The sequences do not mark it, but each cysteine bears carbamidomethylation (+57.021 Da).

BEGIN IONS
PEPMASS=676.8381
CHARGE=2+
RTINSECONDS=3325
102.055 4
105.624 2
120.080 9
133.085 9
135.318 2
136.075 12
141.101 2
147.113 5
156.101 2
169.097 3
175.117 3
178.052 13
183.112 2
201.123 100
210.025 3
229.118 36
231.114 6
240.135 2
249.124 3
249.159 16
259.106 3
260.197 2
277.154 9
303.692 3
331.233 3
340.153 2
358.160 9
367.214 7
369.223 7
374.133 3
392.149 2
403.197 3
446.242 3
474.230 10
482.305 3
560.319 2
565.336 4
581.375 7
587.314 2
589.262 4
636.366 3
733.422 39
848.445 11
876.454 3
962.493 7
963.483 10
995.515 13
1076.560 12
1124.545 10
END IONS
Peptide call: DIEFDPAAYAIK (very strong)
Monoisotopic mass: 1351.6660 Da | Share of listed intensity explained: 68% | Protein: Bacterial bifunctional deaminase-reductase C-terminal domain-containing protein (RAM_17445, A0A9R0NWK7) | Neutral mass: 1351.662 Da | Residues the ladder does not order: D1-I2, A8-Y9
Fragment assignments:
147.113	y1
260.197	y2
331.233	y3
565.336	y5
636.366	y6
733.422	y7
367.214	y7++
848.445	y8
995.515	y9
1124.545	y10
229.118	b2
358.160	b3
340.153	b3-H2O
201.123	a2
141.101	internal-PA-CO
169.097	internal-PA
240.135	internal-PAA
403.197	internal-PAAY
474.230	internal-PAAYA
587.314	internal-PAAYAI
102.055	imm(E)
120.080	imm(F)
136.075	imm(Y)

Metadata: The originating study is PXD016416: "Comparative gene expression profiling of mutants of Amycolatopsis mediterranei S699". The sample under study is from Amycolatopsis mediterranei S699. Sample conditions: material: cells. Peptides were produced with trypsin as the protease. Acquisition was done on Q Exactive.